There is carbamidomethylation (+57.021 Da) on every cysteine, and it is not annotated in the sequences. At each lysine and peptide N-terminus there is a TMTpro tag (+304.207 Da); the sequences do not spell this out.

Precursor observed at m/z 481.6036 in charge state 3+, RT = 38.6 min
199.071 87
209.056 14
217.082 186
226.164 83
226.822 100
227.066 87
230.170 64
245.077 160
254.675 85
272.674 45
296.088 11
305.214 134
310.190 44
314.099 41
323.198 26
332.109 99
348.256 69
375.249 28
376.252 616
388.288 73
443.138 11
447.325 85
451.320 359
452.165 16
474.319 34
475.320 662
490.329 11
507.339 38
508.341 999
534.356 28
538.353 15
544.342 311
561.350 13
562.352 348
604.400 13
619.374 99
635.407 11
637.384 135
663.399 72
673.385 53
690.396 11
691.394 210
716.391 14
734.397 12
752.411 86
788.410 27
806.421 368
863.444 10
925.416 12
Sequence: AVSEDEGK (0.99)
Modifications: only the fixed ones
Calculated mass: 1441.7910 Da
Backbone bonds with an ion: 7 of 7
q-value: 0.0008
Species: Bdellovibrio bacteriovorus
Explained peaks: 451.320 is y1; 226.164 is y1^2+; 508.341 is y2; 254.675 is y2^2+; 637.384 is y3; 752.411 is y4; 376.252 is b1; 475.320 is b2; 562.352 is b3; 691.394 is b4; 806.421 is b5; 490.329 is y2-H2O; 619.374 is y3-H2O; 310.190 is y3-H2O^2+; 734.397 is y4-H2O; 863.444 is y5-H2O; 544.342 is b3-H2O; 673.385 is b4-H2O; 788.410 is b5-H2O; 348.256 is a1; 447.325 is a2; 534.356 is a3; 663.399 is a4; 199.071 is SE-H2O internal; 217.082 is SE internal; 227.066 is ED-H2O internal; 245.077 is ED internal; 314.099 is SED-H2O internal; 332.109 is SED internal; 305.214 is tag ion

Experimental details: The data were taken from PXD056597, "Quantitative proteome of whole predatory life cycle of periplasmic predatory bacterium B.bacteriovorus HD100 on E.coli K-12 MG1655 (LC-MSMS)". The sample is from Bdellovibrio bacteriovorus HD100. The sample: strain: HD100 and K-12 MG1655; material: cell pellet; genotype: wild type; medium: Ca/HEPES buffer. Proteolysis: trypsin. Tandem mass spectra were obtained on Orbitrap Fusion Lumos.